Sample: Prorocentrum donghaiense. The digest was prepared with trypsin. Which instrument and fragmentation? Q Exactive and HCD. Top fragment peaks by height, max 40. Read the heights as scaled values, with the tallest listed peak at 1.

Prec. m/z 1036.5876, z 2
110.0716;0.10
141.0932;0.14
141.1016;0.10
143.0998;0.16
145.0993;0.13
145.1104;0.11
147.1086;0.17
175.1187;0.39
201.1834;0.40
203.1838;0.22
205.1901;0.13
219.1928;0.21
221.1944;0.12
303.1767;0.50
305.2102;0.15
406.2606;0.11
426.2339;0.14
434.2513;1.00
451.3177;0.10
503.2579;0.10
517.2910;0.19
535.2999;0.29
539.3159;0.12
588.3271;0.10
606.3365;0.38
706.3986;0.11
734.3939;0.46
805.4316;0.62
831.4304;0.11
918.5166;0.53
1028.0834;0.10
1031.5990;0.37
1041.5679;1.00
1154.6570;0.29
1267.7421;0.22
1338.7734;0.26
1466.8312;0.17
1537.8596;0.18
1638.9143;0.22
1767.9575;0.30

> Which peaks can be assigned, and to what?
175.1187 y1, 303.1767 y2, 305.2102 cleaved tag, 406.2606 a1, 426.2339 int PISQ, 434.2513 b1, 503.2579 y4, 517.2910 b2-H2O, 535.2999 b2, 539.3159 int PISQI, 588.3271 b3-H2O, 606.3365 b3, 706.3986 a4, 734.3939 b4, 805.4316 b5, 831.4304 y7, 918.5166 b6, 1028.0834 precursor-NH3++, 1031.5990 b7, 1041.5679 y9, 1154.6570 y10, 1267.7421 y11, 1338.7734 y12, 1466.8312 y13, 1537.8596 y14, 1638.9143 y15

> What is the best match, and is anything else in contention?
(itraq8)-ETAQALLPISQIAEQR
Posterior probability: 0.99

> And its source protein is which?
S1 motif domain-containing protein (PCOR1329_LOCUS74448, A0ABN9X8L8, Prorocentrum cordatum), residues 197 to 212.

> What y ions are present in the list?
y1, y2, y4, y7, y9, y10, y11, y12, y13, y14 and y15.